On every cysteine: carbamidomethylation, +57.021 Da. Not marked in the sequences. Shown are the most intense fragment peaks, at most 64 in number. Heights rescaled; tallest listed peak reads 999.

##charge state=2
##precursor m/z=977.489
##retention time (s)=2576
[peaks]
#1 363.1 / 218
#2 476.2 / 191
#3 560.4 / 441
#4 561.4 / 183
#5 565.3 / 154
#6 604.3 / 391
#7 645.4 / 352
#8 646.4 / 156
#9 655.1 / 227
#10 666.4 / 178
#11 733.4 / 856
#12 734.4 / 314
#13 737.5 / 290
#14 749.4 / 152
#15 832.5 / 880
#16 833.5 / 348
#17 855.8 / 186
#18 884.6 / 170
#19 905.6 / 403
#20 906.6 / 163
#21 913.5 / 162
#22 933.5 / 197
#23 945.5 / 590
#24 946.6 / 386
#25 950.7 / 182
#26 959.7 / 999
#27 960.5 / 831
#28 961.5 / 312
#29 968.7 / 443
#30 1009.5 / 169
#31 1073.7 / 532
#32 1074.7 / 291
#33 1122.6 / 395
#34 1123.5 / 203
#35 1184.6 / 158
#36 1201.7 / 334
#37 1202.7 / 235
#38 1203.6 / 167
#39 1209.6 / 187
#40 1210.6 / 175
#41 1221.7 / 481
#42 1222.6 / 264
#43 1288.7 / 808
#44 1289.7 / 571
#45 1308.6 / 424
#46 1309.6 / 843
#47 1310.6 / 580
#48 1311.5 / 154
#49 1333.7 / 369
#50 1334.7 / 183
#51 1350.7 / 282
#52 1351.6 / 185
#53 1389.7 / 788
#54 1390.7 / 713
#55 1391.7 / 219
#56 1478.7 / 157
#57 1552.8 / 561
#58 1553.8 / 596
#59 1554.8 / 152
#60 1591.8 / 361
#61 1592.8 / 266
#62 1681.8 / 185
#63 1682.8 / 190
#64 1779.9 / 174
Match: GSKEYTSQQIVEQLGMR (confidence 0.99)
Theoretical neutral mass: 1952.9626 Da
Share of listed intensity explained: 65%
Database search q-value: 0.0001
From protein: Protein transport protein SEC23 (CHLRE_03g180850v5, A8JH39)
Location: 185-201
Peaks accounted for: {"y(3)": 363.1, "y(4)": 476.2, "b(5)": 565.3, "y(5)": 604.3, "b(6)": 666.4, "y(6)": 733.4, "y(6) 13C": 734.4, "y(7)": 832.5, "y(7) 13C": 833.5, "y(15)(2+)": 905.6, "y(8)": 945.5, "y(8) 13C": 946.6, "prec-18(2+)": 968.7, "b(9)": 1009.5, "y(9)": 1073.7, "y(9) 13C": 1074.7, "b(10)": 1122.6, "b(10) 13C": 1123.5, "y(10)-17": 1184.6, "y(10)": 1201.7, "y(10) 13C": 1202.7, "b(11)": 1221.7, "b(11) 13C": 1222.6, "y(11)": 1288.7, "y(11) 13C": 1289.7, "b(12)-17": 1333.7, "b(12)-17 13C": 1334.7, "b(12)": 1350.7, "b(12) 13C": 1351.6, "y(12)": 1389.7, "y(12) 13C": 1390.7, "b(13)": 1478.7, "y(13)": 1552.8, "y(13) 13C": 1553.8, "b(14)": 1591.8, "b(14) 13C": 1592.8, "y(14)": 1681.8, "y(14) 13C": 1682.8, "b(16)": 1779.9}

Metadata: The sample was obtained from Chlamydomonas reinhardtii. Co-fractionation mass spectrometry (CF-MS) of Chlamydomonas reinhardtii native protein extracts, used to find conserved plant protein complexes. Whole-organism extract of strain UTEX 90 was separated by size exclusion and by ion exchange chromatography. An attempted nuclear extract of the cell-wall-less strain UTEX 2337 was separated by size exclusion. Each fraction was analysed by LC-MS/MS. Native lysis (liquid N2 grinding, freeze-thaw, NP40 buffer, sonication) or CelLytic PN nuclear extraction; SEC (BioSep-SEC-s4000) or mixed-bed ion exchange (PolyWAX-PolyWAX-PolyCAT); trypsin digestion (SP3 or in solution); C18 desalting; 75 min topspeed CID LC-MS/MS on Orbitrap Fusion or Fusion Lumos. The sample: run type: fraction series; material: whole cells; fraction: 50. Proteins were subjected to digestion with trypsin. The spectra were recorded with CID fragmentation. Fragment masses are of low resolution, good to about 0.5 m/z.